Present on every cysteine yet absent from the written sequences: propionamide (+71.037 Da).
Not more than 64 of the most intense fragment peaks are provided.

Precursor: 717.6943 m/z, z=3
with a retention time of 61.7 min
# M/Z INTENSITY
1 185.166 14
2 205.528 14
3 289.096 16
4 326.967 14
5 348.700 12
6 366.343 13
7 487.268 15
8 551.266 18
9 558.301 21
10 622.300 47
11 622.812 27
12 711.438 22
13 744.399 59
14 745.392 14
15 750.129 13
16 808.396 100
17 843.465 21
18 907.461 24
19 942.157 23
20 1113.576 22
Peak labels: [(551.266, "y(4)"), (622.300, "y(5) +A"), (808.396, "y(7) +SV"), (907.461, "y(8) +V"), (711.438, "b(6)"), (1113.576, "b(9) +NCN"), (622.812, "b(10)^2 +M"), (487.268, "y(4)-CH4SO"), (558.301, "y(5)-CH4SO"), (744.399, "y(7)-CH4SO"), (843.465, "y(8)-CH4SO"), (289.096, "int. NC")]
Possible peptides: {"KLQDIINCNMVSVAQM(+15.99)TR": "90%"}
PTMs: oxidation on M16
Monoisotopic mass: 2150.0646 Da
Precursor mass error: -1.6 ppm
Intensity explained: 77%
Bond coverage: 6 of 17

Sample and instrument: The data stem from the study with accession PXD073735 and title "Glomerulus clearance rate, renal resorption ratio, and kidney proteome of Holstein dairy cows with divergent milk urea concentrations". Organism of origin: Bos taurus. Sample details: strain: German Holstein; material: kidney cortex and medulla; medium: total mixed ration, 15% crude protein. The proteins underwent trypsin digestion. Acquired on Q Exactive HF.